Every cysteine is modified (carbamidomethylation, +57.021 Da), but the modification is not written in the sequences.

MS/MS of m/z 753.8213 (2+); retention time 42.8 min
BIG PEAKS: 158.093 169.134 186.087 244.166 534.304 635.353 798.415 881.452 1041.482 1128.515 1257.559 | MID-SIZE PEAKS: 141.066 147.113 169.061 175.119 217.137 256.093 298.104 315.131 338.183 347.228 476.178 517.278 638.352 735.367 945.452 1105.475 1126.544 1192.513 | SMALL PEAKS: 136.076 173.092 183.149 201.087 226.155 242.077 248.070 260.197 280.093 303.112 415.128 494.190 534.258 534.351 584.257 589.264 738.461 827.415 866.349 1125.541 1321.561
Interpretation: NAESCM(ox)YTPVYR (firm, 99%)
Chemical formula: C63H95N17O22S2
Calculated mass: 1505.6279 Da
Error: +0.1 ppm
Bond coverage: 9 of 11
Source protein: Malic enzyme (KK1_016168, A0A151T3P8)
Residues: 597-608
Precursor neutral mass: 1505.628 Da
Annotated peaks:
175.119,y1+
338.183,y2+
534.304,y4+
635.353,y5+
798.415,y6+
945.452,y7+
1105.475,y8+
1192.513,y9+
1321.561,y10+
186.087,b2+
315.131,b3+
517.278,y4-NH3+
881.452,y7-CH4SO+
1041.482,y8-CH4SO+
1128.515,y9-CH4SO+
1257.559,y10-CH4SO+
169.061,b2-NH3+
298.104,b3-NH3+
158.093,a2+
173.092,internal-AE-CO
201.087,internal-AE
248.070,internal-SC
136.076,imm. Y

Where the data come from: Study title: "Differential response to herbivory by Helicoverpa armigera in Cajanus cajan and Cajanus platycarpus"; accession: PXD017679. Taxonomy: Cajanus cajan. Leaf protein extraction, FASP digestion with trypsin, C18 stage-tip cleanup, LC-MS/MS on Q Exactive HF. Sample conditions: material: leaf. The proteins were cleaved with trypsin. MS/MS acquired on Q Exactive HF.